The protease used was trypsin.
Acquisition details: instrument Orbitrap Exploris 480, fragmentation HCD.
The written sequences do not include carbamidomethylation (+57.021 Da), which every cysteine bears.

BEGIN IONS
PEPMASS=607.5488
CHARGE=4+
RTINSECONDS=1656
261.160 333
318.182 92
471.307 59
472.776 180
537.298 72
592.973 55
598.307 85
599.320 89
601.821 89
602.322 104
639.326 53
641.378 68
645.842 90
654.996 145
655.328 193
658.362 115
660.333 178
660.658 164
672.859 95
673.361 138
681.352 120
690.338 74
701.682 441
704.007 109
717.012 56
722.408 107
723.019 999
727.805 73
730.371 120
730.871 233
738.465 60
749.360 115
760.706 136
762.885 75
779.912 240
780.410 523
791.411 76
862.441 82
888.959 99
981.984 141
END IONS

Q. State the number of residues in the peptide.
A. 22 residues in total.

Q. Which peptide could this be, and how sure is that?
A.
  FLGM[+15.9949]GESMDKLEEFRPAGLAGR (very likely)

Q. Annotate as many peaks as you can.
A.
  261.160 b2
  318.182 b3
  472.776 y9²⁺
  537.298 y10²⁺
  592.973 y16³⁺
  601.821 y11²⁺
  602.322 y11²⁺ iso1
  641.378 y7
  654.996 y18³⁺
  655.328 y18³⁺ iso1
  658.362 y12²⁺
  704.007 y19³⁺
  722.408 y13²⁺
  723.019 y20³⁺
  760.706 y21³⁺
  779.912 y14²⁺
  888.959 y16²⁺
  981.984 y18²⁺

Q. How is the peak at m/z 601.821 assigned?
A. At m/z 601.821: y11²⁺, corresponding to the last 11 residues (EEFRPAGLAGR), charge 2+.

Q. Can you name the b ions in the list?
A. b2 and b3.

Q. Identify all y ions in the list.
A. y7, y9, y10, y11, y12, y13, y14, y16, y18, y19, y20 and y21.

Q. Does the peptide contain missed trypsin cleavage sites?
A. Total missed: 1 (after K10).